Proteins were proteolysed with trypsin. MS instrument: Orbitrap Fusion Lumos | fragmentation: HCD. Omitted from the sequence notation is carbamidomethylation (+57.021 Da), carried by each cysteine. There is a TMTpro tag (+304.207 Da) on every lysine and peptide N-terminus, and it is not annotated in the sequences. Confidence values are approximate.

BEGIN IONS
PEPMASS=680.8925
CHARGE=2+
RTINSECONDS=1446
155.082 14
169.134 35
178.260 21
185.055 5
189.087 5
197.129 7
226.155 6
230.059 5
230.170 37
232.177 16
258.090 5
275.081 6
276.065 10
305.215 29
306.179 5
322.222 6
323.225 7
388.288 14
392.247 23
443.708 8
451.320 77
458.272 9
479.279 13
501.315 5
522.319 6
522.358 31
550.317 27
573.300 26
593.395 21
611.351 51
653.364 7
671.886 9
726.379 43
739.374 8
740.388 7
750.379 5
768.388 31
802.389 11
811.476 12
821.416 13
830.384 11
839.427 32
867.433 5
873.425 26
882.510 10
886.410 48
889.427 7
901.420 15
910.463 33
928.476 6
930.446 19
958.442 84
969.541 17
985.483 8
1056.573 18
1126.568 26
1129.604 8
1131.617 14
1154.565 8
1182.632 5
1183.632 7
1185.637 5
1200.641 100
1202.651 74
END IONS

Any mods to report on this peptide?
Nope.

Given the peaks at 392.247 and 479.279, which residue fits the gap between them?
The distance between the peaks is 87.032, which fits the residue mass of serine (S), 87.032.

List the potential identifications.
SSAMSAAK
Match confidence: secure, 99%

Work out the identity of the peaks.
| m/z | ion |
|---|---|
| 305.22 | tag ion |
| 392.25 | b1 |
| 451.32 | y1 |
| 479.28 | b2 |
| 522.32 | a3 |
| 522.36 | y2 |
| 550.32 | b3 |
| 593.40 | y3 |
| 671.89 | precursor-H2O 2+ |
| 750.38 | b5-H2O |
| 768.39 | b5 |
| 821.42 | b6-H2O |
| 839.43 | b6 |
| 882.51 | y6 |
| 910.46 | b7 |
| 969.54 | y7 |

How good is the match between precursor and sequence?
Using the theoretical m/z of 680.8911, one obtains an error of +2.0 ppm.

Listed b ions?
b1, b2, b3, b5, b6 and b7.